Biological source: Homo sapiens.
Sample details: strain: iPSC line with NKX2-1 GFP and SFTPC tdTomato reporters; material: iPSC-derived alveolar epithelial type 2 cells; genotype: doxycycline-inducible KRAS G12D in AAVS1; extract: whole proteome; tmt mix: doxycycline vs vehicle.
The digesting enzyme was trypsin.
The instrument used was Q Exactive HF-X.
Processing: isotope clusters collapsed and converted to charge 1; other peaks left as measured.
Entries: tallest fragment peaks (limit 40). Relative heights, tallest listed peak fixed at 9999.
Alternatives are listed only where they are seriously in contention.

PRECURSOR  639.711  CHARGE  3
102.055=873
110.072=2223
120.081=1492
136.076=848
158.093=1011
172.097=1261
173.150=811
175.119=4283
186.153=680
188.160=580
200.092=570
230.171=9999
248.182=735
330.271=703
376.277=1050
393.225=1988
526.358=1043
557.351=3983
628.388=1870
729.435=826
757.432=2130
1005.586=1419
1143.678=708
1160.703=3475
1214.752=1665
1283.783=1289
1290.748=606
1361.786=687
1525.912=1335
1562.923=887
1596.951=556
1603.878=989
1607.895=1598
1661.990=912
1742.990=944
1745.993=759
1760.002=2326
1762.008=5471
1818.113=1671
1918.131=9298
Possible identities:
#1 (tmt)-VK(succ)AEPAK(tmt)IEAFR, toss-up, 40%
Peaks accounted for: 102.055 [imm(E)]; 120.081 [imm(F)]; 158.093 [y1-NH3]; 175.119 [y1]; 230.171 [whole tag]; 393.225 [y3]; 526.358 [PAK(tmt) internal]; 557.351 [b2]; 628.388 [b3]; 729.435 [a4]; 757.432 [b4]; 1143.678 [y8-NH3]; 1160.703 [y8]